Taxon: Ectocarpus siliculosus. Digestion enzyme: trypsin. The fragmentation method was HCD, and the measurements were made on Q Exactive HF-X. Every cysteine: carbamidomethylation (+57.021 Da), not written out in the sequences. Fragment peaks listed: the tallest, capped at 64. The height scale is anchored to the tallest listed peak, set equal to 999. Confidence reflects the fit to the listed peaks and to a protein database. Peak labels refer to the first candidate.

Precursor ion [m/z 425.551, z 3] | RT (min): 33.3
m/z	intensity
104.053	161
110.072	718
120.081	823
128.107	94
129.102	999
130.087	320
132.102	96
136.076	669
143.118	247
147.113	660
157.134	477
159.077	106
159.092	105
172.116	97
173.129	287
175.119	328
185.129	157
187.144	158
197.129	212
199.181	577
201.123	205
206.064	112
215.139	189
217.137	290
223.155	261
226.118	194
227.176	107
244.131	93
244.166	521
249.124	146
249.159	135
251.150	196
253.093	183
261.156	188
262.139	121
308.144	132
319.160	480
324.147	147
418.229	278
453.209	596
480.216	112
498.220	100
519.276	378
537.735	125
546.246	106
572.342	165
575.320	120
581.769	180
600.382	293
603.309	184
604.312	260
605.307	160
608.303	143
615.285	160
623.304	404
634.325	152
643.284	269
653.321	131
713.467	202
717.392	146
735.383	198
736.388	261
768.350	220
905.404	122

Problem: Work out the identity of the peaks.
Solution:
* 147.113 = y1
* 262.139 = y2
* 319.160 = y3
* 418.229 = y4
* 519.276 = y5
* 480.216 = b5
* 643.284 = b6
* 129.102 = y1-H2O
* 130.087 = y1-NH3
* 244.131 = y2-H2O
* 143.118 = a2
* 615.285 = a6
* 110.072 = immonium H
* 136.076 = immonium Y

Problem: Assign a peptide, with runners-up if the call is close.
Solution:
  AVHDGYLTVGDK (confident)

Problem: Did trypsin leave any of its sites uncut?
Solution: Zero missed sites.

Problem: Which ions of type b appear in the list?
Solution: b5 and b6.